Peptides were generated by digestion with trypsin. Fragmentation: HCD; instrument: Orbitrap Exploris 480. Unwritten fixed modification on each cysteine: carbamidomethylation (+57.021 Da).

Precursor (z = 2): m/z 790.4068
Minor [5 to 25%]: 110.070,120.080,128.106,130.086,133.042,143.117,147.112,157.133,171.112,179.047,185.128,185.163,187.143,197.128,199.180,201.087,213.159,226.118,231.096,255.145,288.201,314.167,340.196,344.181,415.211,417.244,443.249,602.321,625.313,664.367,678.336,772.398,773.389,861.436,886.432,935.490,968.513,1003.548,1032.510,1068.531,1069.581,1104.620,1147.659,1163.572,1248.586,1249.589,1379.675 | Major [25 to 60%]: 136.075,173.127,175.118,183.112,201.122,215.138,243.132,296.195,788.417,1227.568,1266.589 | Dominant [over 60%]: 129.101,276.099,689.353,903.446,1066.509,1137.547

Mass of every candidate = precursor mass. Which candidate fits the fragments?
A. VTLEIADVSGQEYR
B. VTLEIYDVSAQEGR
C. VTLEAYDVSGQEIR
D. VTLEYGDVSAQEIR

Final answer: C, VTLEAYDVSGQEIR.

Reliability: fairly confident
Annotation: 136.08 imm(Y); 173.13 a2; 175.12 y1; 183.11 b2-18; 187.14 int. TL-28; 197.13 int. TL-18; 201.09 int. EA; 201.12 b2; 215.14 int. TL; 243.13 int. LE; 288.20 y2; 296.20 b3-18; 314.17 int. LEA; 344.18 int. TLE; 417.24 y3; 443.25 b4; 602.32 y5; 689.35 y6; 788.42 y7; 903.45 y8; 1066.51 y9; 1137.55 y10; 1248.59 y11-18; 1266.59 y11; 1379.68 y12